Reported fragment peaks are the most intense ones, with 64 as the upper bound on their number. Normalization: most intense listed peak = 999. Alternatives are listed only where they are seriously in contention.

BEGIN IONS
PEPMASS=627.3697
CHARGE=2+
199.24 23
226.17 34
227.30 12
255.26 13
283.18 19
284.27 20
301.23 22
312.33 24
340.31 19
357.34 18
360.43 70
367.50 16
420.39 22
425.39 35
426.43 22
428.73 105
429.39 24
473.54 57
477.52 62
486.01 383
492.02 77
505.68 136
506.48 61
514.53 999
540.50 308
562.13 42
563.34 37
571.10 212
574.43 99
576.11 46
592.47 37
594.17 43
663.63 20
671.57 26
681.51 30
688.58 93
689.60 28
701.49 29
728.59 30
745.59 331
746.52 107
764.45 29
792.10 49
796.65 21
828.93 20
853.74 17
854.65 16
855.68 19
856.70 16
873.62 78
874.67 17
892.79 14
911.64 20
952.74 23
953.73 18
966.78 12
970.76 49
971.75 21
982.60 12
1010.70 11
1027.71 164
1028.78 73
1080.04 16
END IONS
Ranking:
#1 ILGPQGNTIK[Carbamidomethyl]R	fairly confident
PTMs: carbamidomethylation on K10 | Elemental formula: C54H96N18O16 | Calculated monoisotopic mass: 1252.7252 Da | Precursor mass error: -0.3 ppm | Bonds covered: 10 of 10 | From protein: KH domain-containing, RNA-binding, signal transduction-associated protein 1 (KHDRBS1, Q07666) | Protein positions: 176-186 | Protein's organism: Homo sapiens | Observed mass: 1252.725 Da
What each peak is:
199.24	a_2
360.43	y_2
473.54	y_3
486.01	y_8^2
505.68	y_9-H2O^2
514.53	y_9^2
540.50	b_10^2
571.10	y_10^2
574.43	y_4
663.63	b_7-NH3
671.57	y_5-NH3
688.58	y_5
689.60	y_5 M+1
728.59	y_6-NH3
745.59	y_6
746.52	y_6 M+1
764.45	b_8-NH3
873.62	y_7
874.67	y_7 M+1
952.74	y_8-H2O
970.76	y_8
971.75	y_8 M+1
1027.71	y_9
1028.78	y_9 M+1

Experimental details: Source organism: Homo sapiens. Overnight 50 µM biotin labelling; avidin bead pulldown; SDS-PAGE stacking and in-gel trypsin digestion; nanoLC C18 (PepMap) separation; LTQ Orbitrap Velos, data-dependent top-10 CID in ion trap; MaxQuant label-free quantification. Experimental condition: strain: MDA-MB-231; material: cells; extract: avidin pulldown of biotinylated proteins. Proteolysis: trypsin. Mass spectrometer: LTQ Orbitrap Velos. The fragment scans are low resolution (about ±0.5 m/z).